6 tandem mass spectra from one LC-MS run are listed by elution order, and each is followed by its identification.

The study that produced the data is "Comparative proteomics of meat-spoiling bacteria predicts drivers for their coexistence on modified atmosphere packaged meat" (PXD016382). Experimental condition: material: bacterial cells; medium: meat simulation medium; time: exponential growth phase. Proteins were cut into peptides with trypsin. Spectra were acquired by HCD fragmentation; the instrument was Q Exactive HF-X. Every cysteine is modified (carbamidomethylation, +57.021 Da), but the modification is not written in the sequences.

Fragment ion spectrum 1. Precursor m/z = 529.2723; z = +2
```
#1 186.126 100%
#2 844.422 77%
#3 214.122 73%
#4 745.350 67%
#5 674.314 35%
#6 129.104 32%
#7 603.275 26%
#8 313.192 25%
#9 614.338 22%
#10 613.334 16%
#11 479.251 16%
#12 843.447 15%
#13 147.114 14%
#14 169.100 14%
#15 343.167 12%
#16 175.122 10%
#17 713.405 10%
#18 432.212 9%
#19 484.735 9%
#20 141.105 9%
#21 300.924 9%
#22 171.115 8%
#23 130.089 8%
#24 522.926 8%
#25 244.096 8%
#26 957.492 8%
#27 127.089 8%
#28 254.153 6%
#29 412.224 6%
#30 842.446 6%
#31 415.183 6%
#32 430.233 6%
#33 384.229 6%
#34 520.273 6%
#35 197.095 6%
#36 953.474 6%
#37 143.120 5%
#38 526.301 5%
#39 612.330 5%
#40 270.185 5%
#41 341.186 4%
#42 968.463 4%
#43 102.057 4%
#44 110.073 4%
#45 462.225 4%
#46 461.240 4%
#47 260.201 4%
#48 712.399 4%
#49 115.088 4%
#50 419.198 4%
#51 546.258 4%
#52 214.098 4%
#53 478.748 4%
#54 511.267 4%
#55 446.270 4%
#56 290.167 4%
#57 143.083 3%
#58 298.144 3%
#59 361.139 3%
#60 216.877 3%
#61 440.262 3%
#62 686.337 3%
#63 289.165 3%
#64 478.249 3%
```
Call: NVVAAGNPCR
P(correct): 99%
Alternative assignments: n/a
Explained intensity: 58%
Ions assigned: 186.126: a2 | 844.422: y8 | 214.122: b2 | 745.350: y7 | 674.314: y6 | 603.275: y5 | 313.192: b3 | 175.122: y1 | 432.212: y3 | 171.115: int(VA) | 415.183: y3-NH3 | 384.229: b4 | 197.095: b2-NH3 | 143.120: int(VA-CO) | 270.185: int(VVA) | 115.088: int(AA-CO) | 546.258: y4 | 143.083: int(AA)

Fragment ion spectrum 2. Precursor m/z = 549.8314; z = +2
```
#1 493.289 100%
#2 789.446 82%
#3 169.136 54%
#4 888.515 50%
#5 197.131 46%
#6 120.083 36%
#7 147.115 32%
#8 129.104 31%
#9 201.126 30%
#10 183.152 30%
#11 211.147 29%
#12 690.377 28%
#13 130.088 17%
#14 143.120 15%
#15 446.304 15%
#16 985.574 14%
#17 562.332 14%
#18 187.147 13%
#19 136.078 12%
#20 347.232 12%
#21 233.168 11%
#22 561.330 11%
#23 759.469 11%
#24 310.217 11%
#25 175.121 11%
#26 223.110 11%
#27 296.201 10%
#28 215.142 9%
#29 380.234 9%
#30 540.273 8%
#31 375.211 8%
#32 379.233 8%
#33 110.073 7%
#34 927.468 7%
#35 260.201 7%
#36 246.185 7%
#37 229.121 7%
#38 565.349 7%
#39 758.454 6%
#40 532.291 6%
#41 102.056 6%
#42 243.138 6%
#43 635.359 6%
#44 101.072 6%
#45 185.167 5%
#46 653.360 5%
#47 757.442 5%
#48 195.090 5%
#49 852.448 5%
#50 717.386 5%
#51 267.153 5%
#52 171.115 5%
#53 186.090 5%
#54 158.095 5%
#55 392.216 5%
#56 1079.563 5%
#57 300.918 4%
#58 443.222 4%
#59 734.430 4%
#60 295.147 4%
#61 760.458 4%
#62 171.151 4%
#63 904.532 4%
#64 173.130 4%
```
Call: LPVVEDVSLK
P(correct): 99%
Alternative assignments: n/a
Explained intensity: 68%
Ions assigned: 493.289: y9++ | 789.446: y7 | 169.136: int(PV-CO) | 888.515: y8 | 197.131: int(PV) | 147.115: y1 | 129.104: y1-H2O | 201.126: int(SL) | 183.152: a2 | 211.147: b2 | 690.377: y6 | 130.088: y1-NH3 | 446.304: y4 | 985.574: y9 | 347.232: y3 | 561.330: y5 | 310.217: b3 | 296.201: int(PVV) | 540.273: int(PVVED) | 260.201: y2 | 229.121: int(VE) | 102.056: E immonium | 653.360: b6 | 443.222: int(VVED) | 173.130: int(SL-CO)

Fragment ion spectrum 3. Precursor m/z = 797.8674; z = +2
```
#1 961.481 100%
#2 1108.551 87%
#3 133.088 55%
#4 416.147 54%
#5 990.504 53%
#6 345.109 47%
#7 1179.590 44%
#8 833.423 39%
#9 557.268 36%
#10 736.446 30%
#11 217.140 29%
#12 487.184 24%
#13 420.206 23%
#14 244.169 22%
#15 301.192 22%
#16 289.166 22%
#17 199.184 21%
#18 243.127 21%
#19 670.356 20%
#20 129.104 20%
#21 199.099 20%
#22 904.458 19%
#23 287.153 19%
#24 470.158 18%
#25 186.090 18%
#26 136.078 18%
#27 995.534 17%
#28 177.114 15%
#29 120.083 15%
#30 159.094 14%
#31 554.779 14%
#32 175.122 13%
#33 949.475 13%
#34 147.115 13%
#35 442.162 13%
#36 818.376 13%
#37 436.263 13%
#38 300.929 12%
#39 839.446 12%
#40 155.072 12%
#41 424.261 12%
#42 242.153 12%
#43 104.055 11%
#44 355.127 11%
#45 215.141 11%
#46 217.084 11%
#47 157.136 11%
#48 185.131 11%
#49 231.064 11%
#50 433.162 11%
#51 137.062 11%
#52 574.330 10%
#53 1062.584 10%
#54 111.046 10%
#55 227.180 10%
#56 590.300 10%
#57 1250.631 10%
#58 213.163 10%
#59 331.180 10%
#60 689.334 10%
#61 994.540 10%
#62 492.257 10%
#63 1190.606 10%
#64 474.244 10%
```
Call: DDNAAFGAYLHMGGR
P(correct): 99%
Alternative assignments: n/a
Explained intensity: 49%
Ions assigned: 961.481: y9 | 1108.551: y10 | 416.147: b4 | 345.109: b3 | 1179.590: y11 | 833.423: y7 | 557.268: y5 | 487.184: b5 | 420.206: y4 | 289.166: y3 | 670.356: y6 | 904.458: y8 | 470.158: b5-NH3 | 186.090: int(NA) | 136.078: Y immonium | 120.083: F immonium | 554.779: y10++ | 175.122: y1 | 104.055: M immonium | 231.064: b2 | 590.300: y11++ | 1250.631: y12

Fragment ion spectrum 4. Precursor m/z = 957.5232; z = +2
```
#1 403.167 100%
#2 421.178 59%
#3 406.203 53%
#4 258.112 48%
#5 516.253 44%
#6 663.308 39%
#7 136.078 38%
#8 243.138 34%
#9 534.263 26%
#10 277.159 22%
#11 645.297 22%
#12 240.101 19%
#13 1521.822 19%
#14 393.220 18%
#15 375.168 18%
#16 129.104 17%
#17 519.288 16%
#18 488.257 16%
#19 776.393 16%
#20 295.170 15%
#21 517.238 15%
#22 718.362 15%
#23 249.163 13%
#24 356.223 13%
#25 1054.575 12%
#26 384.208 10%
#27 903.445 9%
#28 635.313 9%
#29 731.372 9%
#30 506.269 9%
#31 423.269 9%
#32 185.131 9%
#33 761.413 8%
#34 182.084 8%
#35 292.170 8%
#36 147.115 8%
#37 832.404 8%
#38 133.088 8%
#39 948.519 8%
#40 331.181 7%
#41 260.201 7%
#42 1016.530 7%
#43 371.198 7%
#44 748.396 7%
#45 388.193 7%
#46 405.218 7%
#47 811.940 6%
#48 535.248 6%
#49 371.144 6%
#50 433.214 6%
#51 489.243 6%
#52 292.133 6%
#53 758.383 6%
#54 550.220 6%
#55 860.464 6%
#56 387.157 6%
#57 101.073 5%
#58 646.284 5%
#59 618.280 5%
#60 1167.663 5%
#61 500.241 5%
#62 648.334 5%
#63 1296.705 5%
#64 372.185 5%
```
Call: KYTPQEISAMTLQYLK
P(correct): 90%
Alternative assignments: n/a
Explained intensity: 18%
Ions assigned: 136.078: Y immonium | 1521.822: y13 | 393.220: b3 | 129.104: y1-H2O | 1054.575: y9 | 423.269: y3 | 761.413: y13++ | 292.170: b2 | 147.115: y1 | 948.519: prec-H2O++ | 260.201: y2 | 811.940: y14++ | 860.464: b7 | 101.073: Q immonium | 1167.663: y10 | 1296.705: y11

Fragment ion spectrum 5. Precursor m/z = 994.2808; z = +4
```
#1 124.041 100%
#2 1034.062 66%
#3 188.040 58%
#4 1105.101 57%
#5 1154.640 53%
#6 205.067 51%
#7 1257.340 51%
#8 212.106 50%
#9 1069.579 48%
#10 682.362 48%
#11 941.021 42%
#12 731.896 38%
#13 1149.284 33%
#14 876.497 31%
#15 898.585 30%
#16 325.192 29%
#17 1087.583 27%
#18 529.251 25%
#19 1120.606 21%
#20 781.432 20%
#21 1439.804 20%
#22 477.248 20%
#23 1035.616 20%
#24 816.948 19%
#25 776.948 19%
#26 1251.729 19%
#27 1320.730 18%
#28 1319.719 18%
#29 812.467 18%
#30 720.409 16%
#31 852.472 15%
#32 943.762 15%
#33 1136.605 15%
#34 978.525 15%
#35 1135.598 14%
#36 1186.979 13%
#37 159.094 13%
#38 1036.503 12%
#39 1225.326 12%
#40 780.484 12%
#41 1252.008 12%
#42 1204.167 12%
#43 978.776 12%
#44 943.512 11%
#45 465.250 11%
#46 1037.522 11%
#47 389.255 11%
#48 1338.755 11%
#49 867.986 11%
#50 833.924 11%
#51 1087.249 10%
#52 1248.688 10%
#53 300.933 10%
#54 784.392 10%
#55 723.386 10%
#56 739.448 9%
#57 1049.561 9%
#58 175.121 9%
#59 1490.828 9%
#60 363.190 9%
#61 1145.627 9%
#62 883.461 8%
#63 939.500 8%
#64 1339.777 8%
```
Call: GM[+15.9949]PNLSVIRPADGNEVVAAWEQAITSTDHPTVLVLTR
P(correct): 99%
Alternative assignments: n/a
Explained intensity: 60%
Ions assigned: 1034.062: y18++ | 1105.101: y20++ | 1154.640: y21++ | 205.067: b2 | 1257.340: y35+++ | 212.106: int(PN) | 1069.579: y19++ | 941.021: y17++ | 1149.284: y32+++ | 876.497: y16++ | 898.585: y8 | 325.192: int(PNL) | 1087.583: y30+++ isotope | 529.251: b5 | 1439.804: y13 | 776.948: y14++ | 1251.729: y11 | 812.467: y15++ | 720.409: y13++ | 1136.605: b11-NH3 isotope | 1135.598: b11-NH3 | 1186.979: y33+++ | 159.094: W immonium | 1204.167: y22++ | 465.250: b5-CH4SO | 389.255: y3 | 1338.755: y12 | 867.986: y16-NH3++ | 833.924: b16++ | 1087.249: y30+++ | 784.392: b15++ | 1049.561: y29+++ | 175.121: y1 | 1145.627: y21-H2O++ | 883.461: b17++

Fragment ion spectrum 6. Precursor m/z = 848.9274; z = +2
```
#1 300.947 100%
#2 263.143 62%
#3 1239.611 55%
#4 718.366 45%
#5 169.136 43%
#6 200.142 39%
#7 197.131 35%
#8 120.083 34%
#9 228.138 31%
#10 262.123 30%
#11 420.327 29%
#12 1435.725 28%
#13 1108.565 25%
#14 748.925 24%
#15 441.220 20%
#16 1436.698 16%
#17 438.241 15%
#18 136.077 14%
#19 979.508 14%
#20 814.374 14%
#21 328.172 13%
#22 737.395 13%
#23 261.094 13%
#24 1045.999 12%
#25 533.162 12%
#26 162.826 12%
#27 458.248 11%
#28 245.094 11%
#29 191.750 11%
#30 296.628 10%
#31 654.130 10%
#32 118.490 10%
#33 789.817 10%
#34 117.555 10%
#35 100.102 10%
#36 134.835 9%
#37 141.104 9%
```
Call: FNPVMELEDLAGFSK
P(correct): 90%
Alternative assignments: n/a
Explained intensity: 37%
Ions assigned: 1239.611: y11 | 718.366: y13++ | 120.083: F immonium | 262.123: b2 | 1435.725: y13 | 1108.565: y10 | 441.220: b4-NH3 | 438.241: y4 | 979.508: y9 | 328.172: int(PVM) | 737.395: y7 | 458.248: b4 | 245.094: b2-NH3